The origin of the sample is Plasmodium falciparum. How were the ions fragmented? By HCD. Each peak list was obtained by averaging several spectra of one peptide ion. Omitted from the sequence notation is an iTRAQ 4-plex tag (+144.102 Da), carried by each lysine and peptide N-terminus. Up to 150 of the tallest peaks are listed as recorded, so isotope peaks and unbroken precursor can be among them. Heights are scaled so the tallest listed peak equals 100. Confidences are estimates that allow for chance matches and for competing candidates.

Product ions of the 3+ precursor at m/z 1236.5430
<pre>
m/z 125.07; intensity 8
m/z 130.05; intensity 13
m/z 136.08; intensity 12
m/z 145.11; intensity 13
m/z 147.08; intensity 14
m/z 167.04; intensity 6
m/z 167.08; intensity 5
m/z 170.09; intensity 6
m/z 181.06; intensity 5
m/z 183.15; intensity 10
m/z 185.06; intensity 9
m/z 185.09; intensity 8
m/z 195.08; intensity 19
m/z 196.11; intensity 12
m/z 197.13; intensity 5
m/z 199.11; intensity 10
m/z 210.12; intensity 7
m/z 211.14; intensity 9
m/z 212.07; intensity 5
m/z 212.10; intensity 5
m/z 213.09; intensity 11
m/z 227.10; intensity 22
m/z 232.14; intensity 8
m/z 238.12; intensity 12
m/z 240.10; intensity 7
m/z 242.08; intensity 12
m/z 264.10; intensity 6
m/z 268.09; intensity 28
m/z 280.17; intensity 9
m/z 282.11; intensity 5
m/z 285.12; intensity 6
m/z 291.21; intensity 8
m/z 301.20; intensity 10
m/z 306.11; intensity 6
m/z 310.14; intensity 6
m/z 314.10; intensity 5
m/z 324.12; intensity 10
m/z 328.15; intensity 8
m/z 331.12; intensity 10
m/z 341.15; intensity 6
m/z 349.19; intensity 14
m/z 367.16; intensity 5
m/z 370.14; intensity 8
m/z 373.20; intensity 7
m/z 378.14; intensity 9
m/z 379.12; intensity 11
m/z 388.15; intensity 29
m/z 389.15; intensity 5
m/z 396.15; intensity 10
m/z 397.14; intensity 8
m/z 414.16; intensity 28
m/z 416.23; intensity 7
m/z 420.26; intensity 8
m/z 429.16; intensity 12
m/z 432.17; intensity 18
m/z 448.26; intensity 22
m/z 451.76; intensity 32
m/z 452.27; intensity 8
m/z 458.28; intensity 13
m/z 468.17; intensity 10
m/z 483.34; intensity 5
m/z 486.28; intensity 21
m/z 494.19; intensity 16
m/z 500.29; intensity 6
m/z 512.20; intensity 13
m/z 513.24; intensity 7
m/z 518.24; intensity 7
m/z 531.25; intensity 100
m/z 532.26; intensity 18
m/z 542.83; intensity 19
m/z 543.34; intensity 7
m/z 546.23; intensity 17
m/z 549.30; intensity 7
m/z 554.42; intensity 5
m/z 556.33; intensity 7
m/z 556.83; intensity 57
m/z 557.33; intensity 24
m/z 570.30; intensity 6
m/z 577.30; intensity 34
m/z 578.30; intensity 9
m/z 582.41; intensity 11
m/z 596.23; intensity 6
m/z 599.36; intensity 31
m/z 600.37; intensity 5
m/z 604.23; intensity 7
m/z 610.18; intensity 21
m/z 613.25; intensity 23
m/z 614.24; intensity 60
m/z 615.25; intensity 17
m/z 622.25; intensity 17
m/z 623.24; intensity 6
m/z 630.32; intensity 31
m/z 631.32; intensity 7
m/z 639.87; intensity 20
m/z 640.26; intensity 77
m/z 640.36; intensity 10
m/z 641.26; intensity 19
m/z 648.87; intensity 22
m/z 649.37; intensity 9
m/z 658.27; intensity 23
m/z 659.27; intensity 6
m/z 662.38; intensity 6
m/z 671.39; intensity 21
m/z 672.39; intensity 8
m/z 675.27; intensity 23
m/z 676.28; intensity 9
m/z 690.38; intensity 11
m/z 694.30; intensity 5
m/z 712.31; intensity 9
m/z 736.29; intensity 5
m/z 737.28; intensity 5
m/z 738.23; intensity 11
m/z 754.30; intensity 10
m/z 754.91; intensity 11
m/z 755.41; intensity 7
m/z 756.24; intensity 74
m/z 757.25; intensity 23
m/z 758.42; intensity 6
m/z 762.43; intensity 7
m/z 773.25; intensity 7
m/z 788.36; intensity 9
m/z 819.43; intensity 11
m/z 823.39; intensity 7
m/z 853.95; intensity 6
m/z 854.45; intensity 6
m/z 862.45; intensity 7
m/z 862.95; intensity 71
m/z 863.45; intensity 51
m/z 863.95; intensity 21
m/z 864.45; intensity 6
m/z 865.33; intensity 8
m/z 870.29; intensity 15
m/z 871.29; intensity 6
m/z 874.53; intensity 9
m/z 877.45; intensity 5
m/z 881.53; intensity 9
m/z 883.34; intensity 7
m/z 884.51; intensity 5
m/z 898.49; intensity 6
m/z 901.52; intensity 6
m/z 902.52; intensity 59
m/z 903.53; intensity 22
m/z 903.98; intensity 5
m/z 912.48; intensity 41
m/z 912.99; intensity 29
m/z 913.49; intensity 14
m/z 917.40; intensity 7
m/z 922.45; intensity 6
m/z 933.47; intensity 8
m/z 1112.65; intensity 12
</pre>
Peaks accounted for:
ion	m/z
y1	147.08
y6	756.24
y7	870.29
b1	232.14
b3	416.23
b4	531.25
b5	630.32
b6	902.52
b6++	451.76
b7++	500.29
b8	1112.65
b8++	556.83
b10++	648.87
b12++	754.91
b14++	862.95
b15++	912.48
y1-NH3	130.05
y3-H3PO4	331.12
y4-H3PO4	432.17
y6-H3PO4	658.27
y6-H2O	738.23
b4-H2O	513.24
b6-H2O	884.51
b10-H2O++	639.87
b10-NH3++	640.36
b14-H2O++	853.95
a2	301.20
a6	874.53
internal PS-H2O	167.08
internal PL-CO	183.15
internal PS	185.09
internal VP	197.13
internal PE-CO	199.11
internal PL	211.14
internal NP	212.10
internal PD	213.09
internal PE	227.10
internal PET-H2O	310.14
internal PET	328.15
internal ENP	341.15
internal PLS[Phospho]	378.14
internal PDTD	429.16
internal KPL	483.34
internal VKPL	582.41
internal PETS[Phospho]D	610.18
internal PSPDTD	613.25
internal PSDVK	671.39
internal PLS[Phospho]S[Phospho]VE	773.25
whole tag	145.11
b6++ M+1	452.27
b4 M+1	532.26
b8++ M+1	557.33
b5 M+1	631.32
b10++ M+1	649.37
y6-H3PO4 M+1	659.27
internal PSDVK M+1	672.39
b12++ M+1	755.41
y6 M+1	757.25
b14-H2O++ M+1	854.45
b14++ M+1	863.45
b14++ M+2	863.95
b14++ M+3	864.45
y7 M+1	871.29
b6 M+1	903.53
b15++ M+1	912.99
b15++ M+2	913.49
Peptide call: SPSDVKPLPSPDTDVPLS[Phospho]S[Phospho]VEIENPETS[Phospho]DQ (prob. 0.65) / SPSDVKPLPSPDTDVPLS[Phospho]S[Phospho]VEIENPET[Phospho]SDQ (prob. 0.20)